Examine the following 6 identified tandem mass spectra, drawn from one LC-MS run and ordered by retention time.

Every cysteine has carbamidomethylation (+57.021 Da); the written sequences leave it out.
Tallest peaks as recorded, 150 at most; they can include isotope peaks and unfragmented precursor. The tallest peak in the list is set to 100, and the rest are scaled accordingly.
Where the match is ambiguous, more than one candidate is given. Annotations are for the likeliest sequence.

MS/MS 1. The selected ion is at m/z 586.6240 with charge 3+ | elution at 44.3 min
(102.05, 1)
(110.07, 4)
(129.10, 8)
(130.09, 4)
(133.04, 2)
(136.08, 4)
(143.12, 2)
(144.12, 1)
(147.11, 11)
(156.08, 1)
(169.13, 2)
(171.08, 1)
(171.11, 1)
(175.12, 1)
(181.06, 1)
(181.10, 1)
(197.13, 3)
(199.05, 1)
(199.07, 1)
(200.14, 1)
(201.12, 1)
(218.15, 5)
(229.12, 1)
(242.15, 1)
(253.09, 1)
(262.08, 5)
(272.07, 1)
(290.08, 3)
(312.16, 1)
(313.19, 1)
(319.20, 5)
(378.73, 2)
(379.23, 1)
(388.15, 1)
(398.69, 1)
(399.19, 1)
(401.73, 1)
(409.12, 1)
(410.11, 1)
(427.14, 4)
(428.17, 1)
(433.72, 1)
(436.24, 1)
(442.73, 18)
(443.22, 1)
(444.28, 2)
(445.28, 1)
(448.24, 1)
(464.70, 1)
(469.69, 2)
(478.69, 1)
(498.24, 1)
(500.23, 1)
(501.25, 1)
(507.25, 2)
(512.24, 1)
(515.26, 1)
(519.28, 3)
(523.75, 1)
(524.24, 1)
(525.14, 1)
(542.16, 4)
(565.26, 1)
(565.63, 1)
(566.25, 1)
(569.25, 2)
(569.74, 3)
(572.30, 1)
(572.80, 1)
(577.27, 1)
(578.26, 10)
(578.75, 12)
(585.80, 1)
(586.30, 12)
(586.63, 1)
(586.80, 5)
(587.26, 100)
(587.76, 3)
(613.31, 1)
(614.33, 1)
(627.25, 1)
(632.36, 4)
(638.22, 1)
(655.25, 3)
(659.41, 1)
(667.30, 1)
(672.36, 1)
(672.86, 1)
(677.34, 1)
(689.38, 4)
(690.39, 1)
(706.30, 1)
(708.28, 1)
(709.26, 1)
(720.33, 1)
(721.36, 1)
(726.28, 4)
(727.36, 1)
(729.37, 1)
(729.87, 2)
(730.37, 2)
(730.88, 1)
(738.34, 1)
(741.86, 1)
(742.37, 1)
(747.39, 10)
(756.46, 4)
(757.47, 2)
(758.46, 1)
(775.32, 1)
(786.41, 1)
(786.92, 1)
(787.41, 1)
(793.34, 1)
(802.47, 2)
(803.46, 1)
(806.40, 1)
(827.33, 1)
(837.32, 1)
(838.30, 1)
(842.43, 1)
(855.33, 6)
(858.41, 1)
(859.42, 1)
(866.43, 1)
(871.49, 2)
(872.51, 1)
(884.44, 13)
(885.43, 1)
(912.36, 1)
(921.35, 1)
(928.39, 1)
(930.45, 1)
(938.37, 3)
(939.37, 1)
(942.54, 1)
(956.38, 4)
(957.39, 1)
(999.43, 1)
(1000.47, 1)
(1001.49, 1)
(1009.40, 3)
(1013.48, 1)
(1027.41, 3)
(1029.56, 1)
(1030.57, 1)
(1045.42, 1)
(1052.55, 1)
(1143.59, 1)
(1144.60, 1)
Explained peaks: 147.11: y1, 129.10: y1-H2O, 130.09: y1-NH3, 632.36: y5, 689.38: y6, 136.08: immonium Y, 802.47: y7, 793.34: b7, 102.05: immonium E, 690.39: y6 isotope, 672.36: y6-NH3, 775.32: b7-H2O, 741.86: b13++, 401.73: y7++, 677.34: y12++, 706.30: b6, 1052.55: y9
Leading candidate: M[Oxidation]KETAESYLGEKVEK
Estimated probability: 90%
Elemental formula: C75H124N18O28S
Mass error: -2.9 ppm

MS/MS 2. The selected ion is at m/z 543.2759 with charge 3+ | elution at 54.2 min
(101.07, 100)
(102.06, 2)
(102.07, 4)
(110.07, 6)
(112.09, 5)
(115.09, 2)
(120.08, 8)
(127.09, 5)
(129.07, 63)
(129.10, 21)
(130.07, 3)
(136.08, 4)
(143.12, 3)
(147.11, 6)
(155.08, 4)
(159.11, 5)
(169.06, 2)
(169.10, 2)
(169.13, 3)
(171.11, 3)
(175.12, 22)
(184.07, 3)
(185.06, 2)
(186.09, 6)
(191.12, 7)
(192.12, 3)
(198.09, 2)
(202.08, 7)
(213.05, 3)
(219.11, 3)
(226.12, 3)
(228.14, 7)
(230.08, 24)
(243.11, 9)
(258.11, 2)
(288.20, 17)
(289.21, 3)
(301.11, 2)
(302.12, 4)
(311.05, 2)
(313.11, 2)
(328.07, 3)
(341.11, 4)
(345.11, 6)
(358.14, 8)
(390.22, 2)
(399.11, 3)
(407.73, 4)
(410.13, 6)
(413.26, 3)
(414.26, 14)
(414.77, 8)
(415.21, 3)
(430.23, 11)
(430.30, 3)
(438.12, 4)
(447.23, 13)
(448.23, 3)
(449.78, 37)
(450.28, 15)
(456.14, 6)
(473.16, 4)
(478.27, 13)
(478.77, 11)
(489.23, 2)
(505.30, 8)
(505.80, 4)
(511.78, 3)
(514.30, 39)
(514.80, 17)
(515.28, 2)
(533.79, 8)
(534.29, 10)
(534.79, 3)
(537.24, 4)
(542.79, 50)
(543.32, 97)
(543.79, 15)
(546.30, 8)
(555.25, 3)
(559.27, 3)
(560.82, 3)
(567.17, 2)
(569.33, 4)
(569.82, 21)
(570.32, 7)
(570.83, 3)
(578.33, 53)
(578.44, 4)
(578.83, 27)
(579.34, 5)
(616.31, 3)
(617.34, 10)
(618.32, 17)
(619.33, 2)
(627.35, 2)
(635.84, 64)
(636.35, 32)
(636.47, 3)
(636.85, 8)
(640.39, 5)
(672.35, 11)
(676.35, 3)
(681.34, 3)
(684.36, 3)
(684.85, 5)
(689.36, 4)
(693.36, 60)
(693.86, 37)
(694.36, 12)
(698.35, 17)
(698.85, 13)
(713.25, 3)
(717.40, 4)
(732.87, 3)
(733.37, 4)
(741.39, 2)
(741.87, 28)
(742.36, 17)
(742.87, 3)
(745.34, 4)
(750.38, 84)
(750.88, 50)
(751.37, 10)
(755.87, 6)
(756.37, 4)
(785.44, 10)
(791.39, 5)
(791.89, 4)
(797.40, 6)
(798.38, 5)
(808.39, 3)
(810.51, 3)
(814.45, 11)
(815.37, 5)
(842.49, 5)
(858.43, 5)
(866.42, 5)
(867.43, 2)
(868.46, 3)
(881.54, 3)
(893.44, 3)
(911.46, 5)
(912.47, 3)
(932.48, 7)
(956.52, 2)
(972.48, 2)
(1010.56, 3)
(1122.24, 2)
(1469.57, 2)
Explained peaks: 101.07: a2, 750.38: y13++, 635.84: y11++, 129.07: b2, 693.36: y12++, 578.33: y10++, 750.88: y13++ isotope, 514.30: y9++, 693.86: y12++ isotope, 449.78: y8++, 636.35: y11++ isotope, 741.87: y13-NH3++, 578.83: y10++ isotope, 230.08: int. ND, 175.12: y1, 569.82: y10-NH3++, 742.36: y13-NH3++ isotope, 514.80: y9++ isotope, 450.28: y8++ isotope, 414.26: y7++, 694.36: y12++ 2nd isotope, 243.11: b3, 358.14: b4, 636.85: y11++ 2nd isotope, 505.30: y9-H2O++, 414.77: y7++ isotope, 228.14: int. IN, 202.08: int. ND-CO, 345.11: int. NDD, 186.09: int. AN, 579.34: y10++ 2nd isotope, 112.09: immonium R-NH3, 684.85: y12-NH3++, 341.11: b4-NH3, 569.33: y10-H2O++, 102.07: a2 isotope, 473.16: b5, 505.80: y9-H2O++ isotope, 171.11: int. GI, 413.26: y3-NH3, 130.07: b2 isotope, 143.12: int. GI-CO, 684.36: y12-H2O++, 881.54: y8-NH3, 102.06: immonium E, 301.11: int. AND, 258.11: int. QE
Leading candidate: GANDDQEAGINIVRR
Estimated probability: 99%
Elemental formula: C65H110N24O25
Mass error: -0.9 ppm
Further peaks fit a co-eluting peptide: GPM[Oxidation]IIEPGEK (2+), giving 147.11: y1, 155.08: b2, 302.12: b3, 430.23: y4, 559.27: y5, 672.35: y6, 785.44: y7

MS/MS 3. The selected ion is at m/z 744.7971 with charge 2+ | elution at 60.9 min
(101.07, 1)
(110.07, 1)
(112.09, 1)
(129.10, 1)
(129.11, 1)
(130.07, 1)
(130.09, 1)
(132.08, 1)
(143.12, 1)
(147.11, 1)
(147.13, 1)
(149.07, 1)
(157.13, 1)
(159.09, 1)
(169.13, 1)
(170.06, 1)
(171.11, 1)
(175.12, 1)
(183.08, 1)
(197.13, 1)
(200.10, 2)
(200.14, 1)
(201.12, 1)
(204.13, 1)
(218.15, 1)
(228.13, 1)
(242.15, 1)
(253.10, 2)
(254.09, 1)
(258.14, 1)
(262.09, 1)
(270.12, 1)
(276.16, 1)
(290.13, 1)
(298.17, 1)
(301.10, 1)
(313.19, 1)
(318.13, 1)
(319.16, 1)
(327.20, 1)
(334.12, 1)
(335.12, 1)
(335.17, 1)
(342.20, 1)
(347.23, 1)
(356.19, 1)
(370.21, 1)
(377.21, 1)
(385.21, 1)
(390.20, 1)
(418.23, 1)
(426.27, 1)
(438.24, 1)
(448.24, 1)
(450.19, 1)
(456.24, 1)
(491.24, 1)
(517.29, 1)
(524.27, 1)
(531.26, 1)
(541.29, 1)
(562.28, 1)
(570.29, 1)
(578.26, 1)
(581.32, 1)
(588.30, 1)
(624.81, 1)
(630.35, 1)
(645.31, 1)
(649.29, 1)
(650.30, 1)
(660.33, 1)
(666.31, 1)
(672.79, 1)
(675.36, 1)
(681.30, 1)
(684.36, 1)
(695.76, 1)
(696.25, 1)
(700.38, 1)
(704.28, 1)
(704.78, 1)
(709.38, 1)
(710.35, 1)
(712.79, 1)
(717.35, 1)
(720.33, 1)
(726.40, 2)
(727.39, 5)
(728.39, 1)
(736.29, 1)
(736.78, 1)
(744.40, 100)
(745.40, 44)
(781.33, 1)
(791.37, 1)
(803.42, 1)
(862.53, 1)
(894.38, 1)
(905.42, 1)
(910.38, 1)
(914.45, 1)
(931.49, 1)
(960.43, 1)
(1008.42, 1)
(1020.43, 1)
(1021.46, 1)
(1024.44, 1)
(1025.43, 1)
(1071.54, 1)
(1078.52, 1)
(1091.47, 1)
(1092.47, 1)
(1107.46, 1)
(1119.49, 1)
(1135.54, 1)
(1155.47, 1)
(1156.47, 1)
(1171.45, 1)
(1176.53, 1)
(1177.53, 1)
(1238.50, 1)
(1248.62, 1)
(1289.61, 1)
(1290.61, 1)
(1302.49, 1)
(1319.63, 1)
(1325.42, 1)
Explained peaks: 159.09: immonium W, 1155.47: y10, 334.12: b2, 129.10: y1-H2O, 1024.44: y9, 147.11: y1, 1091.47: y10-CH4SO, 1156.47: y10 isotope, 448.24: y4, 1302.49: y11, 649.29: y6-NH3, 736.29: p-NH3++, 712.79: p-CH4SO++, 578.26: y5-NH3, 276.16: y2, 1238.50: y11-CH4SO, 270.12: b2-CH4SO, 377.21: y3, 781.33: y7, 130.09: y1-NH3, 960.43: y9-CH4SO, 258.14: y2-H2O, 910.38: y8, 666.31: y6, 1092.47: y10-CH4SO isotope, 1325.42: b11-NH3, 335.12: b2 isotope
Leading candidate: WM[Oxidation]MNEDAM[Oxidation]ATEK
Estimated probability: 95%
Elemental formula: C60H93N15O23S3
Mass error: +4.4 ppm
Further peaks fit a co-eluting peptide: AVALGM[Oxidation]QQIATGDAK (2+), giving 171.11: b2, 218.15: y2, 242.15: b3, 390.20: y4, 491.24: y5, 562.28: y6, 803.42: y8, 1078.52: y10, 1135.54: y11, 1248.62: y12

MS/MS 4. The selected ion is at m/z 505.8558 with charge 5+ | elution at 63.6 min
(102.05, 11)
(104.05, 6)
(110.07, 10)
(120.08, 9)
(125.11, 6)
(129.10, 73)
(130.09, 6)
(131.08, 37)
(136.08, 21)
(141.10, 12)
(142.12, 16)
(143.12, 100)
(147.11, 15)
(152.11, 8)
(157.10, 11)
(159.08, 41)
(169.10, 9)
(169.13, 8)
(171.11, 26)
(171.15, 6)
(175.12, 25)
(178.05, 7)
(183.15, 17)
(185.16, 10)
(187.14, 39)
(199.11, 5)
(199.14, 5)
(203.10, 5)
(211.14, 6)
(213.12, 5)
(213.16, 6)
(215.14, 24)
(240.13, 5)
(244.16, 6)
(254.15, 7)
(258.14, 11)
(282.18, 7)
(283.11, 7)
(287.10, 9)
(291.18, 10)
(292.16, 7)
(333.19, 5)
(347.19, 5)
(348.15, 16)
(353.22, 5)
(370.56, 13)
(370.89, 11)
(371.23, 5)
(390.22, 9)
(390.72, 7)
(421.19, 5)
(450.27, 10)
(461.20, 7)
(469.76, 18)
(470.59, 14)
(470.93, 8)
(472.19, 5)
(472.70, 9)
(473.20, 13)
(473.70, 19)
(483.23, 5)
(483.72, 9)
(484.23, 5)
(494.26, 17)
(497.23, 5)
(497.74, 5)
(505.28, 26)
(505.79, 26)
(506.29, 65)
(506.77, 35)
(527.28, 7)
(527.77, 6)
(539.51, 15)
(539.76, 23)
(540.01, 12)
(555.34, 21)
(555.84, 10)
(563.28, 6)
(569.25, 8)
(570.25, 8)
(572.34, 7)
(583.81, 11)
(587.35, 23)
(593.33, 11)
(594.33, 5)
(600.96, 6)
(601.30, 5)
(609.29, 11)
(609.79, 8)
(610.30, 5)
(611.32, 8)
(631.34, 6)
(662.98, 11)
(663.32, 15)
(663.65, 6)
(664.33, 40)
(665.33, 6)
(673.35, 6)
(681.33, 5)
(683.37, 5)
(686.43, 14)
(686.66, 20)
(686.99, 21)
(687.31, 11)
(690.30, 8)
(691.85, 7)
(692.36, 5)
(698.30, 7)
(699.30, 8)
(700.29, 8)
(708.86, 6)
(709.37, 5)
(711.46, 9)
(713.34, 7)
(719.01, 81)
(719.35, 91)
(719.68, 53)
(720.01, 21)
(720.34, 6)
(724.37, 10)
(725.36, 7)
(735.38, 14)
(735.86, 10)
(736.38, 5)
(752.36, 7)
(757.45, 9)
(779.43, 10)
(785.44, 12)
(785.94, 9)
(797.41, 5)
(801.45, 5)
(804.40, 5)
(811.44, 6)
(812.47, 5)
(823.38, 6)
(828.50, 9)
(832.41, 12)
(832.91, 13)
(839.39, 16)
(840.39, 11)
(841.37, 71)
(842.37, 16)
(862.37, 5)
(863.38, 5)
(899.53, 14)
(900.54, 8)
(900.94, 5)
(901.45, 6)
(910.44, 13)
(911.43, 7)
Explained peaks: 719.35: y19+++ isotope, 719.01: y19+++, 719.68: y19+++ 2nd isotope, 187.14: a2, 175.12: y1, 215.14: b2, 686.99: y18+++ isotope, 720.01: y19+++ 3rd isotope, 686.66: y18+++, 469.76: y7++, 663.32: y17+++ isotope, 735.38: y12++, 832.91: y14++ isotope, 832.41: y14++, 102.05: immonium E, 662.98: y17+++, 258.14: int. TGV, 583.81: y9++, 291.18: y4++, 110.07: immonium H, 450.27: b5-H2O, 527.28: y8++, 254.15: b3-H2O, 691.85: y11++, 244.16: a3, 600.96: y15+++, 663.65: y17+++ 2nd isotope, 527.77: y8++ isotope, 901.45: y15++ isotope, 353.22: b4-H2O, 900.94: y15++, 692.36: y11++ isotope, 601.30: y15+++ isotope, 240.13: int. TGV-H2O
Leading candidate: LTGVPAGEHGHSSELDELDRLHR
Estimated probability: 99%
Elemental formula: C106H169N35O37
Mass error: +0.3 ppm
Further peaks fit a co-eluting peptide: DGNMVFAEK (2+), giving 147.11: y1, 287.10: b3, 347.19: y3, 494.26: y4, 593.33: y5, 724.37: y6

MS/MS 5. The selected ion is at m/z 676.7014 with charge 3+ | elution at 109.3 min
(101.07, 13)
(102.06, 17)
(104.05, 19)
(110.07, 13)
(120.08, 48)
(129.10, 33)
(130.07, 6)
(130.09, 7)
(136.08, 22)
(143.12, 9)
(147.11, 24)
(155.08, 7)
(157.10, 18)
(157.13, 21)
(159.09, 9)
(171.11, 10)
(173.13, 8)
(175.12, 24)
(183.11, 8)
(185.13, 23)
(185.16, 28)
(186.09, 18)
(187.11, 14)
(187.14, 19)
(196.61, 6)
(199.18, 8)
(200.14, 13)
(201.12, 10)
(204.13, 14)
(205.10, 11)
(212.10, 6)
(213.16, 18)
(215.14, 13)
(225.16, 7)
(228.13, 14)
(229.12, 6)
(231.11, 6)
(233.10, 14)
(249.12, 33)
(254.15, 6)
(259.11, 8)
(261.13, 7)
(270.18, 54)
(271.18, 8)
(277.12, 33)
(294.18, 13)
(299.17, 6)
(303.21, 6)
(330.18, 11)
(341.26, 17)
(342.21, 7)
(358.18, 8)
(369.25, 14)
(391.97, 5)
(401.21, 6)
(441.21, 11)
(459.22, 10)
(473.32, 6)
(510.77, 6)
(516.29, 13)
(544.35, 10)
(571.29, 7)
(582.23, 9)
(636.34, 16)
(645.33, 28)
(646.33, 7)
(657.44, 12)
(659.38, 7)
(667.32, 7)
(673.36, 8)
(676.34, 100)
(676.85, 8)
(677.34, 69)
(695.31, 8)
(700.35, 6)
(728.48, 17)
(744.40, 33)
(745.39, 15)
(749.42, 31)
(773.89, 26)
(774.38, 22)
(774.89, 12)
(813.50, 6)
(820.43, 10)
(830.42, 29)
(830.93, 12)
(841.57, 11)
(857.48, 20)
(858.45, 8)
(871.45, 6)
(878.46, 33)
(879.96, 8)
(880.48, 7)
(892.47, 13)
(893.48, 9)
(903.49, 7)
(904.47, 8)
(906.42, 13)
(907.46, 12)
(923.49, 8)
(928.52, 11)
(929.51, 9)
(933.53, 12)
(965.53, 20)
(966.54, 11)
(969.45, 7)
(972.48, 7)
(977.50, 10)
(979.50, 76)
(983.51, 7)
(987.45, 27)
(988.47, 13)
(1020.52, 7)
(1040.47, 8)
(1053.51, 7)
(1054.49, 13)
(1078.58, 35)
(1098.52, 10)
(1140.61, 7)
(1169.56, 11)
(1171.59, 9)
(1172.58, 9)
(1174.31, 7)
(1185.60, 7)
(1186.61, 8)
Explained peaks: 270.18: b3, 120.08: immonium F, 129.10: a2, 830.42: y17++, 773.89: y16++, 147.11: y1, 774.38: y16++ isotope, 965.53: y9, 157.10: b2, 102.06: immonium E, 341.26: a4, 369.25: b4, 204.13: y2, 187.11: y2-NH3, 228.13: int. IGG, 110.07: immonium H, 830.93: y17++ isotope, 966.54: y9 isotope, 271.18: b3 isotope, 879.96: y18++, 130.09: y1-NH3, 871.45: y18-NH3++, 303.21: y3, 254.15: y5++
Leading candidate: VGLVIGGGSGHEPTFLGFVGK
Estimated probability: 90%
Elemental formula: C94H146N24O26
Mass error: -0.8 ppm

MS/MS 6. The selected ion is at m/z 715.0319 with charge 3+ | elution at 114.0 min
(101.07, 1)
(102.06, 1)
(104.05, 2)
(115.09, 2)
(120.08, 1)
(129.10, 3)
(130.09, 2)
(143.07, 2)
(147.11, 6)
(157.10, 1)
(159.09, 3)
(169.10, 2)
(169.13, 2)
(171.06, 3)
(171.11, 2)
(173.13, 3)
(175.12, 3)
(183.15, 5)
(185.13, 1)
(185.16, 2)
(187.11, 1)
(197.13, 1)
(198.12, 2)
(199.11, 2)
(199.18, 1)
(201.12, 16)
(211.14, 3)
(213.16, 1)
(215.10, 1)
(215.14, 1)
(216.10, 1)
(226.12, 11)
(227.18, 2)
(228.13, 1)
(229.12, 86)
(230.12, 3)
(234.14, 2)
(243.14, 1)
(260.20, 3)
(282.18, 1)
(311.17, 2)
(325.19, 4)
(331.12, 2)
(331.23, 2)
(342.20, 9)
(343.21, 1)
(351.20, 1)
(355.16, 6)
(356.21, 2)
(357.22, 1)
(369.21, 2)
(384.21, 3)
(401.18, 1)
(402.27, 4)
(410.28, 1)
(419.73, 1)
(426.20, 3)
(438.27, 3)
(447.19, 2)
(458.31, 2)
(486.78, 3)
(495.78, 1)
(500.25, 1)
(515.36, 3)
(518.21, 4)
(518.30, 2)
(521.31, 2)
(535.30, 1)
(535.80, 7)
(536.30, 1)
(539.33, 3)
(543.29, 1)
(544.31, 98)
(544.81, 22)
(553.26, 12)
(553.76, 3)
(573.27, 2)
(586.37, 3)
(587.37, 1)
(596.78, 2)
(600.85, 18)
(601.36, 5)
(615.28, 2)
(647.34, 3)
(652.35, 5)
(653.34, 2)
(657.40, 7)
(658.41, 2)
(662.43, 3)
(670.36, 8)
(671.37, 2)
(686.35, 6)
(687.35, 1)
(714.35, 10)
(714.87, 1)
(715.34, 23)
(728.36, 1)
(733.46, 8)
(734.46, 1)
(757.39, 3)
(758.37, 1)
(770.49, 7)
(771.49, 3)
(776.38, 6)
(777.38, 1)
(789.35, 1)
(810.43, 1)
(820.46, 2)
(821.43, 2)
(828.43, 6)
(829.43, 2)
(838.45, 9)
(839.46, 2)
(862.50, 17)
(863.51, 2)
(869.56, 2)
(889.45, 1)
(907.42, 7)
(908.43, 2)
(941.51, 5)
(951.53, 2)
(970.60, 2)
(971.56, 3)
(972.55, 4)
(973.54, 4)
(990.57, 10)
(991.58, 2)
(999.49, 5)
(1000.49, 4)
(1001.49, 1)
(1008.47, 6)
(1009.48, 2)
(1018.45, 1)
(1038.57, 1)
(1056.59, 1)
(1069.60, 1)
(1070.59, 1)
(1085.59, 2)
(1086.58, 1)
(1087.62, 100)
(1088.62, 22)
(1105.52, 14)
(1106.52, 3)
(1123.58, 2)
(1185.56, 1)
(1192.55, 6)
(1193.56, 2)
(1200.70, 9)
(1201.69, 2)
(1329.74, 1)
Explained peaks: 1105.52: y10, 553.26: y10++, 838.45: b8, 670.36: b6, 907.42: y8, 1008.47: y9, 776.38: y7, 1192.55: y11, 147.11: y1, 183.15: a2, 652.35: b6-H2O, 325.19: b3, 1106.52: y10 isotope, 647.34: y6, 129.10: y1-H2O, 553.76: y10++ isotope, 211.14: b2, 438.27: b4, 539.33: b5, 234.14: y2, 821.43: b8-NH3, 521.31: b5-H2O, 951.53: b9, 1193.56: y11 isotope, 1009.48: y9 isotope, 596.78: y11++, 130.09: y1-NH3, 518.30: y5, 104.05: immonium M, 908.43: y8 isotope, 653.34: b6-NH3, 671.37: b6 isotope, 1038.57: b10, 777.38: y7 isotope, 758.37: y7-H2O, 102.06: immonium E, 728.36: y14-H2O++, 410.28: a4
Leading candidate: PINITMPALSPTMEEGNLSK
Estimated probability: 99%
Elemental formula: C92H155N23O31S2
Mass error: +1.8 ppm
Further peaks fit a co-eluting peptide: VEIPQEAFIAALK (2+), giving 229.12: b2, 260.20: y2, 331.23: y3, 342.20: b3, 402.27: y4, 515.36: y5, 662.43: y6, 733.46: y7, 862.50: y8, 990.57: y9, 1087.62: y10, 1200.70: y11, 1329.74: y12

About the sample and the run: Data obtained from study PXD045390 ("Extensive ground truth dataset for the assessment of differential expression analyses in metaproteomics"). The peptides come from proteins digested with trypsin. Instrument: Orbitrap Exploris 480; fragmentation: HCD.